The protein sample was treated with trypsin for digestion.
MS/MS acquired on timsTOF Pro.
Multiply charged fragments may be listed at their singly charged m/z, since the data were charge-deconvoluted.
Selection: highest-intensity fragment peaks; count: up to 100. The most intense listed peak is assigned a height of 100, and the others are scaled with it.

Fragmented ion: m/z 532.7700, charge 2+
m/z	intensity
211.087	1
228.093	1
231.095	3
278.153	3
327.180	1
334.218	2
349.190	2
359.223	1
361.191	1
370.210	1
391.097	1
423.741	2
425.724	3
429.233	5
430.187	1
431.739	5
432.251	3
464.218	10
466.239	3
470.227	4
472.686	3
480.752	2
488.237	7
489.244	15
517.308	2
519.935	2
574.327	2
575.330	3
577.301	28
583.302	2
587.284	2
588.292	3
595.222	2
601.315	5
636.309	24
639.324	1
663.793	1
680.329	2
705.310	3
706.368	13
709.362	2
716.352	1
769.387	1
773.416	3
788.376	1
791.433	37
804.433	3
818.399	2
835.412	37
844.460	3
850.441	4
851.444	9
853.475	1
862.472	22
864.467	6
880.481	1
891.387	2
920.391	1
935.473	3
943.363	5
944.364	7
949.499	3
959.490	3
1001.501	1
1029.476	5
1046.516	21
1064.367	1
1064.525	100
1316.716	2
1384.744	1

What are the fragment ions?
278.153 = y2; 349.190 = y3; 431.739 = y7(2+); 464.218 = y4; 470.227 = b4-H2O; 488.237 = b4; 577.301 = y5; 601.315 = b5; 716.352 = b6; 773.416 = y6-H2O; 791.433 = y6; 844.460 = y7-H2O; 862.472 = y7; 949.499 = y8; 1064.525 = p

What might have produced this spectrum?
DSAK[+86.0368]LDAMK
Estimated probability: 90%

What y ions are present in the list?
y2, y3, y4, y5, y6, y7 and y8.